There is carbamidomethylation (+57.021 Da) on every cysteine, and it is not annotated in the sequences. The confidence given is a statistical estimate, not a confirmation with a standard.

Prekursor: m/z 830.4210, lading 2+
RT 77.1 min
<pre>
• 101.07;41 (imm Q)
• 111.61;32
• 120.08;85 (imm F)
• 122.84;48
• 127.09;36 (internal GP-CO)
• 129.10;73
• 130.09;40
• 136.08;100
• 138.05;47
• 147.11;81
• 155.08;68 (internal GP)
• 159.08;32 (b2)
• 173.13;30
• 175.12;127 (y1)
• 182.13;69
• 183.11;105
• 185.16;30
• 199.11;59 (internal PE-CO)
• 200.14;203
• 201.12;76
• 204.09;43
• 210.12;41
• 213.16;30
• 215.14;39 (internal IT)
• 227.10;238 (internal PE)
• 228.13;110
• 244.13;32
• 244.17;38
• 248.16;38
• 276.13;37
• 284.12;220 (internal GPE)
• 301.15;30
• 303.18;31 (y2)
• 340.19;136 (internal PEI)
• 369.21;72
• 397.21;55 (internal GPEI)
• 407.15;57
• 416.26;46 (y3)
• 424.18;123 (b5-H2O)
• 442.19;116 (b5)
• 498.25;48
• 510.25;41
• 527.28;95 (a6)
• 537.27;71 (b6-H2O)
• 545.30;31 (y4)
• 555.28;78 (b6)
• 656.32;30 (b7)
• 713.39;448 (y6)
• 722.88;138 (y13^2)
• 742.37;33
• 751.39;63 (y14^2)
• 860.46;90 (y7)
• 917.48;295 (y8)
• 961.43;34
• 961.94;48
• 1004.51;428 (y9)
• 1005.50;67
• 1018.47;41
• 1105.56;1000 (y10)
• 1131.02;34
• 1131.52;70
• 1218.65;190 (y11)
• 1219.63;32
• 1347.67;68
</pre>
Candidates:
1. SAGPEITSGFPAELQR (confidence 0.99)
Modified residues: none; Calculated monoisotopic mass: 1658.8264 Da; Bond coverage: 12 of 15; Measured neutral mass: 1658.827 Da; Order not shown by the fragments: S1-A2, P4-E5, P11-A12

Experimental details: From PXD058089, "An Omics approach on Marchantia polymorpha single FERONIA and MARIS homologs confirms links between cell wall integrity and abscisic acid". The sample originates from Marchantia polymorpha. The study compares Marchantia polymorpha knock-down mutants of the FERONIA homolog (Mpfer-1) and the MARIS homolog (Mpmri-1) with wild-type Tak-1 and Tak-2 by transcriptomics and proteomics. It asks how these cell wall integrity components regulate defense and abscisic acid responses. The sample: run type: fraction series; material: thallus with rhizoids; pooled conditions: Tak-1, Tak-2, Mpfer-1, Mpmri-1; extract: strong cation exchange fractionation; fraction: SCX fraction 5. Proteolysis was carried out with trypsin. Measured on Q Exactive Plus (HCD).